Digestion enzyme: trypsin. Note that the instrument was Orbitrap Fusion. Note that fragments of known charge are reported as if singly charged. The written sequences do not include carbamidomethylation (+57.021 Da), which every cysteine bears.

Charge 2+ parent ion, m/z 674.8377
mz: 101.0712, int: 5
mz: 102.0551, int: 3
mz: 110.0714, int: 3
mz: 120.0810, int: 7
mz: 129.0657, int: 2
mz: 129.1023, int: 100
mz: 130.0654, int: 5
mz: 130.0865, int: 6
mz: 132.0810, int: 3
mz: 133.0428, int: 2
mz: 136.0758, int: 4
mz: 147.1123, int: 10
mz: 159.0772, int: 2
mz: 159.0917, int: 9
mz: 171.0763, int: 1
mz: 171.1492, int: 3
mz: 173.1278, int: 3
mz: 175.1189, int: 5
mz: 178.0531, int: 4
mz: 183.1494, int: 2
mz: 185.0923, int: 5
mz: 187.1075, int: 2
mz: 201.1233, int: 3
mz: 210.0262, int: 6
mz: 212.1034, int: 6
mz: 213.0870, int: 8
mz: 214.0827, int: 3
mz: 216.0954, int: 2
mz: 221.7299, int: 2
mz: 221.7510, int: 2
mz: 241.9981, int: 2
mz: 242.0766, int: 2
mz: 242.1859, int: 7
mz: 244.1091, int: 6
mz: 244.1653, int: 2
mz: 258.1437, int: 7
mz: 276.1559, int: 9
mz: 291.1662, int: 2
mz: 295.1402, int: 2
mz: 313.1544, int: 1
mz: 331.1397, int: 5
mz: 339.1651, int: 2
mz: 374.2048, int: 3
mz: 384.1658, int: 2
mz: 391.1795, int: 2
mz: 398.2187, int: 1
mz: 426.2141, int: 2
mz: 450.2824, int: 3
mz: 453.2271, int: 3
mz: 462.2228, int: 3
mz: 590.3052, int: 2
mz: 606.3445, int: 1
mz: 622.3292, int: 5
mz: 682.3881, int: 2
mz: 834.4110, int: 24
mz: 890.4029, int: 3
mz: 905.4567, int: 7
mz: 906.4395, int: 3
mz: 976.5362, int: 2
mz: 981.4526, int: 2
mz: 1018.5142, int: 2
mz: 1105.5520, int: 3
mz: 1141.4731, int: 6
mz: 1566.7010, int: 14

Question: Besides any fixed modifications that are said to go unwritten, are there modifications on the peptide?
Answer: No.

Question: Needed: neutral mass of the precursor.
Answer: A neutral mass of 1347.661 Da follows from (m/z − 1.00728) × 2.

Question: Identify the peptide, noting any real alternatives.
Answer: GWSIAPDGDKFR
How sure: almost certain, 99%

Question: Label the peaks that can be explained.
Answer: 120.08: F immonium, 159.09: W immonium, 175.12: y1, 244.11: b2, 331.14: b3, 426.21: b4-18, 450.28: y3, 453.23: y8^2+, 622.33: y5, 834.41: y7, 905.46: y8, 1105.55: y10

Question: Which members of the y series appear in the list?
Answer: y1, y3, y5, y7, y8 and y10.

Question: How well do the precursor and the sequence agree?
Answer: The error is +2.7 ppm, given a calculated m/z of 674.8359.

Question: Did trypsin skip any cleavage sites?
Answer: The peptide has 1, after K10.